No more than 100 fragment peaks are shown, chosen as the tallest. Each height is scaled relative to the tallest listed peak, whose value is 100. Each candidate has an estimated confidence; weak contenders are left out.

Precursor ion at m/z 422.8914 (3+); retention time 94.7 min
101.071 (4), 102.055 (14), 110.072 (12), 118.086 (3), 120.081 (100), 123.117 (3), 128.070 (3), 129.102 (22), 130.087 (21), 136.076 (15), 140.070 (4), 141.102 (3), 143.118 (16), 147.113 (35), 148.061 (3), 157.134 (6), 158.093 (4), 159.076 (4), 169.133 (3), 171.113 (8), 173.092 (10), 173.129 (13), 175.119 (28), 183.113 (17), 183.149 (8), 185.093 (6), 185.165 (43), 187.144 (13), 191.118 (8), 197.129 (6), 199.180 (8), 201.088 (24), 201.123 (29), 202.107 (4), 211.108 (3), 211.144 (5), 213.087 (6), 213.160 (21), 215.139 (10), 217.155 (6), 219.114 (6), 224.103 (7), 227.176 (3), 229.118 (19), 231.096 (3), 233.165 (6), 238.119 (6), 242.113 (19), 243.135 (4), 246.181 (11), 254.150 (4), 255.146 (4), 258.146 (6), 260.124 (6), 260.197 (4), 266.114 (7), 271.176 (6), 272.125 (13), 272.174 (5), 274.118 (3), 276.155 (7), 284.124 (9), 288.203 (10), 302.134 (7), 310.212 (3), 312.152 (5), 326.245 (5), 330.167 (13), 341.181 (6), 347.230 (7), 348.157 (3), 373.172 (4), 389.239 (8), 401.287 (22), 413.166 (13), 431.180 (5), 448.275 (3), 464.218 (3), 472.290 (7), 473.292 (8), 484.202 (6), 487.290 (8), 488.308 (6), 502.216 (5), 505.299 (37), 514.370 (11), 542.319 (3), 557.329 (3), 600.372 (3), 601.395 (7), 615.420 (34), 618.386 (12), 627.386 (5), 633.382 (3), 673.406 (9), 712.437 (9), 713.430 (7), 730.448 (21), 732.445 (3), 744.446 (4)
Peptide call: ETAEAFLGTTVK, probability 0.99
Modified residues: none; Elemental formula: C56H91N13O20; Theoretical neutral mass: 1265.6503 Da; Mass error: +1.6 ppm; Intensity explained: 36%; Bonds covered: 10 of 11; Protein: Heat shock protein hsp-1 (hsp-1, P09446); Location: 130-141; Organism: Caenorhabditis elegans; Precursor neutral mass: 1265.652 Da; Stretches of unproven order: E1-T2
Interpreted peaks: immonium F at 120.081 | y5 at 505.299 | y1 at 147.113 | y1-H2O at 129.102 | y1-NH3 at 130.087 | int GTT-H2O at 242.113 | a1 at 102.055 | b4-H2O at 413.166 | int AEA at 272.125 | y6 at 618.386 | y2 at 246.181 | b3-H2O at 284.124 | y5-H2O at 487.290 | y3 at 347.230 | b3 at 302.134 | b5-H2O at 484.202 | b2-H2O at 213.087 | int GTT at 260.124 | b5 at 502.216 | b4 at 431.180 | int TAEA at 373.172 | y4 at 448.275 | y6-H2O at 600.372 | int EAF at 348.157 | b2 at 231.096

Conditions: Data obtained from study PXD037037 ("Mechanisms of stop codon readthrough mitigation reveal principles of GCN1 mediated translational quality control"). Organisms in this study: Caenorhabditis elegans and Homo sapiens. Proteins were subjected to digestion with trypsin. Acquisition details: instrument Q Exactive HF, fragmentation HCD.